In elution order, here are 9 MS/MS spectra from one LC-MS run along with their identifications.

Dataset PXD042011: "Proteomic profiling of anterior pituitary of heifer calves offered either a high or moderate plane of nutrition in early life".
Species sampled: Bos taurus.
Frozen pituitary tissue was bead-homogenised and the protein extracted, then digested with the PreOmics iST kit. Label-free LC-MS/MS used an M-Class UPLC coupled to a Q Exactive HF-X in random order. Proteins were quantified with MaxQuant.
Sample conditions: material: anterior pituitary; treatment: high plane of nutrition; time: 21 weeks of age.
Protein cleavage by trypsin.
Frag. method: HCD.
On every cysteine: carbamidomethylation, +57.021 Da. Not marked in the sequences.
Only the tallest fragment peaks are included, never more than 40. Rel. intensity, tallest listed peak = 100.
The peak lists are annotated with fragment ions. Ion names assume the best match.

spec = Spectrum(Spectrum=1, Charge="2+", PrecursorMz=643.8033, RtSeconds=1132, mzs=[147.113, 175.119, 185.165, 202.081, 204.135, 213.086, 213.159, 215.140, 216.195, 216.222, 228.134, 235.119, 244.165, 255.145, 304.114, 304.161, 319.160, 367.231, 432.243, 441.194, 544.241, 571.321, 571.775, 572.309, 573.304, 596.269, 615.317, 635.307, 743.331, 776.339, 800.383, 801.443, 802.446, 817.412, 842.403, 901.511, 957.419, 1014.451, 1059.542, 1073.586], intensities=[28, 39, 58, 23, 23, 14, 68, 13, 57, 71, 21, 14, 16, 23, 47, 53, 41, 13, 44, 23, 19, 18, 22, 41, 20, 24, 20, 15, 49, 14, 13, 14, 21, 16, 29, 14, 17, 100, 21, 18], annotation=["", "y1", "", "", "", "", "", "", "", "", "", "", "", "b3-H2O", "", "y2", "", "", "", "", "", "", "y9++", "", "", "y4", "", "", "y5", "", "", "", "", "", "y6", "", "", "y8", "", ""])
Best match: GSKGDVFYEER
Est. probability: 0.99
Lower-ranked matches: nothing close
Calculated monoisotopic mass: 1285.5939 Da
Precursor mass error: -1.4 ppm
Residues the ladder does not order: G1-S2, G4-D5, Y8-E9

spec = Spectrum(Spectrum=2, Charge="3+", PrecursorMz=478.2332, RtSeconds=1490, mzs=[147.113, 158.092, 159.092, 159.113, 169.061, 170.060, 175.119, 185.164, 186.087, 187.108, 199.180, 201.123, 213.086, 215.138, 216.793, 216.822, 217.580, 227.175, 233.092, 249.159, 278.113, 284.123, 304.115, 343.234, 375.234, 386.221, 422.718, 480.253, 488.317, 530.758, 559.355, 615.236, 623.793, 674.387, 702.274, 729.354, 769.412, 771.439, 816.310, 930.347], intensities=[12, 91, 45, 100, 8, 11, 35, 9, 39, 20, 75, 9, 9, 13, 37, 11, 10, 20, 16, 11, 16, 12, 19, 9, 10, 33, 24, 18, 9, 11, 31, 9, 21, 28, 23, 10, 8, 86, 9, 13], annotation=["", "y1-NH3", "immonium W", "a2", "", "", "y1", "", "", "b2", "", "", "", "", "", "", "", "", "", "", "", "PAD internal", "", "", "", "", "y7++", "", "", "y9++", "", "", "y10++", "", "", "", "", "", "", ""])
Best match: SVWTDTPADRER
Est. probability: 0.90
Lower-ranked matches: nothing close
Calculated monoisotopic mass: 1431.6743 Da
Precursor mass error: +2.4 ppm
Residues the ladder does not order: S1-V2, T4-D5, T6-E11

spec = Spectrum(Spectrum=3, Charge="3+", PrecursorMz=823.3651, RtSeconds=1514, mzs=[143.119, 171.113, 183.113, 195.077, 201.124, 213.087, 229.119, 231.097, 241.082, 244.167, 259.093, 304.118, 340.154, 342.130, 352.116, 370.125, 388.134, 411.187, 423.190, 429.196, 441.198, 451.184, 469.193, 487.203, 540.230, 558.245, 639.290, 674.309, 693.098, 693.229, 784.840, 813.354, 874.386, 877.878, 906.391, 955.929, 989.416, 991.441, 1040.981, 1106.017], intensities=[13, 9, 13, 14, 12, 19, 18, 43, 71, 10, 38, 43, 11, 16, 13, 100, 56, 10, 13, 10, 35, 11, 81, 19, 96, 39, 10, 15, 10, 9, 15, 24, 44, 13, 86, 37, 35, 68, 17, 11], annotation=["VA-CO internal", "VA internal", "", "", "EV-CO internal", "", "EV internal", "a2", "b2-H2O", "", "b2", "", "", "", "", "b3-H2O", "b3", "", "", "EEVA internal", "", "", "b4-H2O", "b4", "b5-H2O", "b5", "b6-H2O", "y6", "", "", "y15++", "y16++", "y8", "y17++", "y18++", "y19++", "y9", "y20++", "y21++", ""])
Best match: EEEVAVGEGPGPRGDDAETGPRED
Est. probability: 0.90
Lower-ranked matches: nothing close
Calculated monoisotopic mass: 2467.0735 Da
Precursor mass error: -0.0 ppm
Residues the ladder does not order: P10-D15, A17-E18, T19-D24

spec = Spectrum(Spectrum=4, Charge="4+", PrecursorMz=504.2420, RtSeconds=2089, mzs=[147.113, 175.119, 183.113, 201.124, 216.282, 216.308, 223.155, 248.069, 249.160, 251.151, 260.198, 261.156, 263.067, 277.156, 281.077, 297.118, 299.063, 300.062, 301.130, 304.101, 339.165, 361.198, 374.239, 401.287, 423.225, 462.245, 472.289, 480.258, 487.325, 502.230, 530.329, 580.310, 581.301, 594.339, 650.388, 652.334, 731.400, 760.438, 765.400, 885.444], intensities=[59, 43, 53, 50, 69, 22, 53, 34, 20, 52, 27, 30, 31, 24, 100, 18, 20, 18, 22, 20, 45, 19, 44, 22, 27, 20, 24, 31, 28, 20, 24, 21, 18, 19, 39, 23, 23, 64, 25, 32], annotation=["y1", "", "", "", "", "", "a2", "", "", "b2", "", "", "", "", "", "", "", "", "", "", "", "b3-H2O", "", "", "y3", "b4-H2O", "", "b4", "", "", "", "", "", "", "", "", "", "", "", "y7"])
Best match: HLQTYGEHYPLDHFEK
Est. probability: 0.90
Lower-ranked matches: nothing close
Calculated monoisotopic mass: 2012.9381 Da
Precursor mass error: +0.4 ppm
Protein match: 2-oxoisovalerate dehydrogenase subunit alpha, mitochondrial (BCKDHA, P11178)
Protein's organism: Bos taurus
Residues the ladder does not order: H1-L2, Q3-T4, Y5-Y9, P10-H13, F14-E15

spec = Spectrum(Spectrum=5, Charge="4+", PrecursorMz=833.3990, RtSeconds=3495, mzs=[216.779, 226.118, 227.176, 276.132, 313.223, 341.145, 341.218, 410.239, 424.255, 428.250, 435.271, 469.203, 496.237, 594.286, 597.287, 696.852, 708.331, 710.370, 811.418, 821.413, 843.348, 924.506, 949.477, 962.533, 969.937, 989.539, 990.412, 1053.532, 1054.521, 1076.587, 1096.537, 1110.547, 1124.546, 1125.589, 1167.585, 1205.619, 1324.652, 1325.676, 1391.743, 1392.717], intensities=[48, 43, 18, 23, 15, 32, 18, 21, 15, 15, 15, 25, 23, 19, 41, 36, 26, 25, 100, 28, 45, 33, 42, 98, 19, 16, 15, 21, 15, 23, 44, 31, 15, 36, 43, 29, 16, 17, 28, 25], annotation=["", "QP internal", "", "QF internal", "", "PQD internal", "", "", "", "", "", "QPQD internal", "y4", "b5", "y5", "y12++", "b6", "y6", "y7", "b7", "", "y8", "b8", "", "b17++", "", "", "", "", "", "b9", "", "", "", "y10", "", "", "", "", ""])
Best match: LEHDVNIQFPDKDDGSQPQDQITITGYEK
Est. probability: 0.90
Lower-ranked matches: nothing close
Calculated monoisotopic mass: 3329.5688 Da
Precursor mass error: -0.6 ppm
Protein match: Vigilin (HDLBP, A0A3Q1NND0)
Protein's organism: Bos taurus
Residues the ladder does not order: L1-V5, P10-Q17, P18-Q19, D20-Q21, G26-K29
Apparently also in the isolation window: LINSLYPPGQEPIPK (2+), giving b2 227.176, b3 341.218, b4 428.250, y9 962.533, y10 1125.589

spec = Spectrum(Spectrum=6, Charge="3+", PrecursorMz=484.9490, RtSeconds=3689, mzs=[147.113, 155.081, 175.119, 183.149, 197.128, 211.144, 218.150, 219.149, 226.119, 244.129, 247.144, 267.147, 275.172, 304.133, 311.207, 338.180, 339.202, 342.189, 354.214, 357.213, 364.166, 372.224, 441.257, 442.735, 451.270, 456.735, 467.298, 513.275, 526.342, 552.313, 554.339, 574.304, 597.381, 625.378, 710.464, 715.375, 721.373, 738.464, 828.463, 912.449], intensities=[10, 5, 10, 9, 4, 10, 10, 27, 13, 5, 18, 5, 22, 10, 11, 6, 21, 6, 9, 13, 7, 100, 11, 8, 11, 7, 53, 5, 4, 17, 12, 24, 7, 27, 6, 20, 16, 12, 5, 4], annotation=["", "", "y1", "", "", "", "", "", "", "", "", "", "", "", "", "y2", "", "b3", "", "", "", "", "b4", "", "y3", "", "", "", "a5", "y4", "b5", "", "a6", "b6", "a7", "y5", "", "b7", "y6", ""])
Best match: RNAVLAIYTIYR
Est. probability: 0.99
Lower-ranked matches: nothing close
Calculated monoisotopic mass: 1451.8249 Da
Precursor mass error: +0.2 ppm
Protein match: Coatomer subunit beta (COPB1, A0JN39)
Protein's organism: Bos taurus
Residues the ladder does not order: R1-A3

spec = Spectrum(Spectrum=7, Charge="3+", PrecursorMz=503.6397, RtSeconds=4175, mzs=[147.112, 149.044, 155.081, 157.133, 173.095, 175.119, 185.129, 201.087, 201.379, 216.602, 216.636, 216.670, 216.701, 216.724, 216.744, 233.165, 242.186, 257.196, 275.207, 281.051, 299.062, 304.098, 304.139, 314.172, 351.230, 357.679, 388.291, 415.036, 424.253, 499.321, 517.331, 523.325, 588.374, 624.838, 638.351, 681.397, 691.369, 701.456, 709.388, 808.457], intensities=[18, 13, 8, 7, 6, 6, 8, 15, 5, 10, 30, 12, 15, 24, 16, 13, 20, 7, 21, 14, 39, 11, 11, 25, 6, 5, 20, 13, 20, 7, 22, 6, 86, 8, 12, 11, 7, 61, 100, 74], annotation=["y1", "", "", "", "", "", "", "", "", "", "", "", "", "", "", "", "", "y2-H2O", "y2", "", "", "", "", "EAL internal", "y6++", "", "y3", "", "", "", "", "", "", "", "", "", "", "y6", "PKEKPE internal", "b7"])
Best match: EVPKEKPEALIKK
Est. probability: 0.90
Lower-ranked matches: nothing close
Calculated monoisotopic mass: 1507.8974 Da
Precursor mass error: -0.1 ppm
Protein match: Gem-associated protein 5 (GEMIN5, E1BJG3)
Protein's organism: Bos taurus
Residues the ladder does not order: E1-P7, E8-L10

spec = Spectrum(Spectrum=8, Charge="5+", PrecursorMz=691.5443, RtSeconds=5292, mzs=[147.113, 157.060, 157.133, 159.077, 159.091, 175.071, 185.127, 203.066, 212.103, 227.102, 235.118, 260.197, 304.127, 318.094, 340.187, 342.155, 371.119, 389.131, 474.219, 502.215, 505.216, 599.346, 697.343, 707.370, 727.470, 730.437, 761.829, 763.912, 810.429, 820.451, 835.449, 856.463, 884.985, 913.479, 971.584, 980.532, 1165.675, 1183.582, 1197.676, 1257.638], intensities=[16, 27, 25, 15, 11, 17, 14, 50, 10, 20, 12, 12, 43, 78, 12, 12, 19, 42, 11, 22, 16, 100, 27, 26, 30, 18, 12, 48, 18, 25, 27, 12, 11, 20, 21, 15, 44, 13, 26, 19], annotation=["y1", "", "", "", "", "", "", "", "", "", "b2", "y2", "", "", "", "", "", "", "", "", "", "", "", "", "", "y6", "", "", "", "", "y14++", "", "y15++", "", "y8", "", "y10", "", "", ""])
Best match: HPPEDGKPNYLNCYVYGFHPPQIEIDLLK
Est. probability: 0.90
Lower-ranked matches: nothing close
Calculated monoisotopic mass: 3452.6863 Da
Precursor mass error: -0.4 ppm
Residues the ladder does not order: H1-P2, P3-Y14, Y16-H19, Q22-I23, E24-L27

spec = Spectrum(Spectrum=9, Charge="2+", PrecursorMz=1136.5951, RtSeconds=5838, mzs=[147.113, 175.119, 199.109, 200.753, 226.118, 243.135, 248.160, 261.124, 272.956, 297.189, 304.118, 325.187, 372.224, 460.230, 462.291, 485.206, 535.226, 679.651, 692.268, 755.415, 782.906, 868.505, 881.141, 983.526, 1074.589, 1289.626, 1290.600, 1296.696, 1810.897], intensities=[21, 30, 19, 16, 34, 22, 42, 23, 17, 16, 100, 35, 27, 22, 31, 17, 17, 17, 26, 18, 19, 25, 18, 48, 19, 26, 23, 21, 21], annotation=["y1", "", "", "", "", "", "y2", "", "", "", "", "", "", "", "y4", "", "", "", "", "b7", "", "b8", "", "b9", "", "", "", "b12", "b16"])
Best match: RTPMGIVLDALEQQEETITK
Est. probability: 0.90
Lower-ranked matches: nothing close
Calculated monoisotopic mass: 2271.1780 Da
Precursor mass error: -1.1 ppm
Protein match: PRA1 family protein 3 (ARL6IP5, Q5E9M1)
Protein's organism: Bos taurus
Residues the ladder does not order: R1-V7, A10-E12, Q13-E16, T17-I18